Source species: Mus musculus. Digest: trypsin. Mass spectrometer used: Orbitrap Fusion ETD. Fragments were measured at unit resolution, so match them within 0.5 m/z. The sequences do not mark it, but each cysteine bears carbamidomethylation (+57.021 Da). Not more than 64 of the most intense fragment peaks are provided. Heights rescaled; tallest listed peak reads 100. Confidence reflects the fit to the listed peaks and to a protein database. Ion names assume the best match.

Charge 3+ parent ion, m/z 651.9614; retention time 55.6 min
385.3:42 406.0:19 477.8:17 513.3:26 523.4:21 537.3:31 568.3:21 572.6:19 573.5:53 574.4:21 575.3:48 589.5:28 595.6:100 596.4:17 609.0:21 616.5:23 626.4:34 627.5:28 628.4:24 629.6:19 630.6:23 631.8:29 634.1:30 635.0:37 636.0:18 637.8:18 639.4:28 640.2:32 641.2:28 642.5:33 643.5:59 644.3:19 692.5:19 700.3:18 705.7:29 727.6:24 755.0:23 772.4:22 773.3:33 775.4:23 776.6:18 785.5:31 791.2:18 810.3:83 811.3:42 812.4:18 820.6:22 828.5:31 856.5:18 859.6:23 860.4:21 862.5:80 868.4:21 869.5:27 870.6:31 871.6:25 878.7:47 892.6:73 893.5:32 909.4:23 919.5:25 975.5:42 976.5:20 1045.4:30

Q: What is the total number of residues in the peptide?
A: The peptide has 17 residues.

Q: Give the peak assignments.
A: {"y4": 537.3, "y6": 810.3, "y7": 909.4, "y11++": 692.5, "y13++": 785.5, "y15++": 892.6, "b4": 385.3, "b7": 700.3, "b10": 1045.4, "b10++": 523.4, "y6 13C": 811.3}

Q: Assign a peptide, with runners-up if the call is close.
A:
* GIDVDAENCAVCIENFK 0.99

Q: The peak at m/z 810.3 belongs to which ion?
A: That peak, m/z 810.3, is y6: the last 6 residues (CIENFK), charge 1+.

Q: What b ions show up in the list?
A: b4, b7 and b10.